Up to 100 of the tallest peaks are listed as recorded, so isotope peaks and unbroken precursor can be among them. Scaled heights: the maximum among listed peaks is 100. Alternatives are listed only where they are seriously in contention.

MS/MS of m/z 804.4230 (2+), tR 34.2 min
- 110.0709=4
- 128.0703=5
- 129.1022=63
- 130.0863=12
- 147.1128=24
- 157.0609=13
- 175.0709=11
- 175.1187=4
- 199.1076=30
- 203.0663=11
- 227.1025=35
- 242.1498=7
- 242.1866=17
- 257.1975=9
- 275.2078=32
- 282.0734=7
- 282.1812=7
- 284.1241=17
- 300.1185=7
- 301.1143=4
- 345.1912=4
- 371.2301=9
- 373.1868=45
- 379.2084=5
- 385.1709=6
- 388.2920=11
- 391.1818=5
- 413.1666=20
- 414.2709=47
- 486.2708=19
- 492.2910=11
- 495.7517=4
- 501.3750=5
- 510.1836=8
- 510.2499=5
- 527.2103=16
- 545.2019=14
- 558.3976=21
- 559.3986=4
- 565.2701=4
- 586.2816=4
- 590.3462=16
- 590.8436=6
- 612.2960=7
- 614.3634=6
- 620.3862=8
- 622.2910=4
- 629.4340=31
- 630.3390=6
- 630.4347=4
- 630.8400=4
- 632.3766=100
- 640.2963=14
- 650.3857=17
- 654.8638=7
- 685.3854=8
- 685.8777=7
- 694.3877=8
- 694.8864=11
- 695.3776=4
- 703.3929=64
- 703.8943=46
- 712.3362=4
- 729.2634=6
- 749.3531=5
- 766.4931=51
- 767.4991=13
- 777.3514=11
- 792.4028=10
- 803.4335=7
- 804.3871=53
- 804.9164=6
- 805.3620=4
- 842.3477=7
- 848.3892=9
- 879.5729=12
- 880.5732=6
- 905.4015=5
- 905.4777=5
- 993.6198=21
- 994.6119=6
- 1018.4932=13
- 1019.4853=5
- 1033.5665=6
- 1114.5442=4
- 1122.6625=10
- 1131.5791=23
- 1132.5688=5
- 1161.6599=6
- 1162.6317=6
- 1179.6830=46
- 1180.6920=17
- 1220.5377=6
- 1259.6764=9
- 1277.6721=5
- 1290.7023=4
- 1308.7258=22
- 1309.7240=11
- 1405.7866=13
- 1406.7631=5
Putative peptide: SDPEGENIHAGLLKK (confidence 0.99)
Modified residues: none
Elemental formula: C69H114N20O24
Theoretical neutral mass: 1606.8315 Da
Error: -0.0 ppm
Order not shown by the fragments: S1-D2
Annotation: H immonium (110.0709), y1-H2O (129.1022), y1-NH3 (130.0863), y1 (147.1128), a2 (175.0709), b2 (203.0663), internal-AGL (242.1498), y2-H2O (257.1975), y2 (275.2078), internal-PEG (284.1241), b3 (300.1185), internal-GEN (301.1143), internal-IHAG (379.2084), y3 (388.2920), internal-PEGE (413.1666), y4 (501.3750), internal-PEGEN (527.2103), y5 (558.3976), y5 iso1 (559.3986), y11^2 (590.3462), y11^2 iso1 (590.8436), y6 (629.4340), y6 iso1 (630.4347), internal-PEGENI (640.2963), y12^2 (654.8638), y13-H2O^2 (694.3877), y13-NH3^2 (694.8864), y13^2 (703.3929), y13^2 iso1 (703.8943), b7 (729.2634), y7 (766.4931), y7 iso1 (767.4991), b8 (842.3477), y8 (879.5729), y8 iso1 (880.5732), y9 (993.6198), y10 (1122.6625), y11 (1179.6830), y11 iso1 (1180.6920), y12 (1308.7258), y12 iso1 (1309.7240), y13 (1405.7866)

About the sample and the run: The sample was sourced from Homo sapiens. Experimental condition: clinical group: histologically normal; time: adult; material: testis; extract: basic reversed-phase peptide fractionation; method: basic reversed-phase fractionation, LTQ Orbitrap Elite; fraction: 01. Protease used: trypsin. Fragmentation = HCD.